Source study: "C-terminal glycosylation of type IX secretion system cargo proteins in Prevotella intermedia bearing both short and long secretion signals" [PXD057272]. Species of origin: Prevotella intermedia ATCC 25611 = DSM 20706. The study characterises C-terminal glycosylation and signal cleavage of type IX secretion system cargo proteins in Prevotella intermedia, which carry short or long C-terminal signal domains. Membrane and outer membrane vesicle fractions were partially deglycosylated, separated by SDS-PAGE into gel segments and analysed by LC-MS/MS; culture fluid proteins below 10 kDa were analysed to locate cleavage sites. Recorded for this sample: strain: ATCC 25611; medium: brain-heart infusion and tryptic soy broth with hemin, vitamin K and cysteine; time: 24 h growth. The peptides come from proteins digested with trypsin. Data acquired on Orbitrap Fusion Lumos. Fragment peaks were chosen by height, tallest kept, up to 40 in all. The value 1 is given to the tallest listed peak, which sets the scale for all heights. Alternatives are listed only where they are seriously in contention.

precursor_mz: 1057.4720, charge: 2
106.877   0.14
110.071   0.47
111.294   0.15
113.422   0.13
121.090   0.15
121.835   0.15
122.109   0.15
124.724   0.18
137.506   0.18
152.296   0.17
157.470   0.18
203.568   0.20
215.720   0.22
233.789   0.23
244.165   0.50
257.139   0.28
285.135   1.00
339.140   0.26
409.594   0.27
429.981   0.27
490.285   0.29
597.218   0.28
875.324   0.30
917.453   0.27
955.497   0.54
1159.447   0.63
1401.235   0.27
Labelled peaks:
244.165 y2 +PK
955.497 y8
285.135 b2 +FH
1159.447 b9
257.139 a2
339.140 int HSN
110.071 immonium H
Candidate: FHYDNTEHDPYLHSNPK - tentative
Precursor neutral mass: 2112.929 Da